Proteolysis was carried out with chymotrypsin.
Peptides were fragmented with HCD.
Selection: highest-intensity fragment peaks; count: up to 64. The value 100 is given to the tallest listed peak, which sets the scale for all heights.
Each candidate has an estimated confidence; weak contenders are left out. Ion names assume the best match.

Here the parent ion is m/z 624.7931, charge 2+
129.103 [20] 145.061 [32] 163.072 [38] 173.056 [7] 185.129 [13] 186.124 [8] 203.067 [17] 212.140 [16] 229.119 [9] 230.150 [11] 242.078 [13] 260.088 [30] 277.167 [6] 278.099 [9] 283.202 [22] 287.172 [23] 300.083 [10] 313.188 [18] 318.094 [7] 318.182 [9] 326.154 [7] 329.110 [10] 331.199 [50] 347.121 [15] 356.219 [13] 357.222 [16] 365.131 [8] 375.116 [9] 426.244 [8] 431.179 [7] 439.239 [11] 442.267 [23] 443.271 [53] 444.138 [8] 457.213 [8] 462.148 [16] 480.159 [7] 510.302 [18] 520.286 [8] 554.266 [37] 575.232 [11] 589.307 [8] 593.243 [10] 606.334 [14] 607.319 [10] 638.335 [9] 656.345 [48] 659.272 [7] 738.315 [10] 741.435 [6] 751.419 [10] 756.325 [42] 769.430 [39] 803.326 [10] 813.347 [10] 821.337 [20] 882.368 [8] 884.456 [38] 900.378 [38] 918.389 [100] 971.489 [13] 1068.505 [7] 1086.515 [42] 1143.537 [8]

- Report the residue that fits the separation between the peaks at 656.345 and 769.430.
  The spacing comes out at 113.085. That corresponds to leucine or isoleucine (L/I), residue mass 113.084.

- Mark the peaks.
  [(163.07, "y2 +GS"), (278.10, "y3 +D"), (365.13, "y4 +S"), (480.16, "y5 +D"), (593.24, "y6 +L"), (821.34, "y8 +PM"), (918.39, "y9 +P"), (230.15, "b2 +KT"), (331.20, "b3 +T"), (656.35, "b6 +PPM"), (769.43, "b7 +L"), (884.46, "b8 +D"), (971.49, "b9 +S"), (1086.52, "b10 +D"), (1143.54, "b11 +G"), (145.06, "y2-H2O"), (260.09, "y3-H2O"), (347.12, "y4-H2O"), (462.15, "y5-H2O"), (575.23, "y6-H2O"), (803.33, "y8-H2O"), (900.38, "y9-H2O"), (212.14, "b2-H2O"), (313.19, "b3-H2O"), (638.34, "b6-H2O"), (751.42, "b7-H2O"), (1068.51, "b10-H2O"), (741.44, "a7"), (173.06, "int DG"), (203.07, "int DS"), (229.12, "int LD"), (300.08, "int DSD-H2O"), (318.09, "int DSD"), (326.15, "int PPM"), (375.12, "int DSDG"), (431.18, "int LDSD"), (439.24, "int PPML"), (457.21, "int PMLD"), (554.27, "int PPMLD"), (659.27, "int PMLDSD")]

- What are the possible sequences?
  KTTPPMLDSDGS
Confidence in the match: very strong, 99%